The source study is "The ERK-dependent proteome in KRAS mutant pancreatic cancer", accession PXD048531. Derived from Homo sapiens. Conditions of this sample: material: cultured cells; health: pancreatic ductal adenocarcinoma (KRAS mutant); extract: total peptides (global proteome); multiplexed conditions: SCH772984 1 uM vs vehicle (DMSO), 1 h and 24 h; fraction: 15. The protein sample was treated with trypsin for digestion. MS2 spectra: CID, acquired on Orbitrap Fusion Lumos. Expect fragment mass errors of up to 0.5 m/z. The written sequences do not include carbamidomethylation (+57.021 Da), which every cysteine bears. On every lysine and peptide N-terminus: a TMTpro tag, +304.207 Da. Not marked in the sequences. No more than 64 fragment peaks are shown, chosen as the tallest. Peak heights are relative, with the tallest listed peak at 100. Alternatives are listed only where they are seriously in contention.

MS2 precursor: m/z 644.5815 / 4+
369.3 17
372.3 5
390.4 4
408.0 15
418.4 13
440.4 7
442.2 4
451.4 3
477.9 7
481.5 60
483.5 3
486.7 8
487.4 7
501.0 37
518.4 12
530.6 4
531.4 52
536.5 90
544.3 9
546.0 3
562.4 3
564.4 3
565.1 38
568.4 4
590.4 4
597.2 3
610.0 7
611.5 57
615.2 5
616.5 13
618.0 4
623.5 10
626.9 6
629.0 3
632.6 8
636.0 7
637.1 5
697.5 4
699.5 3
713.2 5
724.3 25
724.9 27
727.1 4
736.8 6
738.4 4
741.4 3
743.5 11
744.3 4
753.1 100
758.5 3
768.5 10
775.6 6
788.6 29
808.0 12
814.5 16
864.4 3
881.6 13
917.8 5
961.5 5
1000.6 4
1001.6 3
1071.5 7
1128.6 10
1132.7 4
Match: AAAPQAWAGPMEEPPQAQAPPR [0.99]
Modifications: only the fixed ones
Theoretical neutral mass: 2574.2974 Da
Precursor mass error: -0.2 ppm
Share of listed intensity explained: 59%
Bond coverage: 11 of 21
Species: Homo sapiens
Explained peaks: 369.3 = y3, 408.0 = b6^2+, 440.4 = y4, 481.5 = y9^2+, 501.0 = b7^2+, 518.4 = b3, 536.5 = b8^2+, 565.1 = b9^2+, 568.4 = y5, 724.3 = y13^2+, 743.5 = b5, 744.3 = b5 13C, 753.1 = y14^2+, 788.6 = y15^2+, 808.0 = b13^2+, 814.5 = b6, 864.4 = y8, 881.6 = y16^2+, 961.5 = y9, 1000.6 = b7, 1001.6 = b7 13C, 1128.6 = b9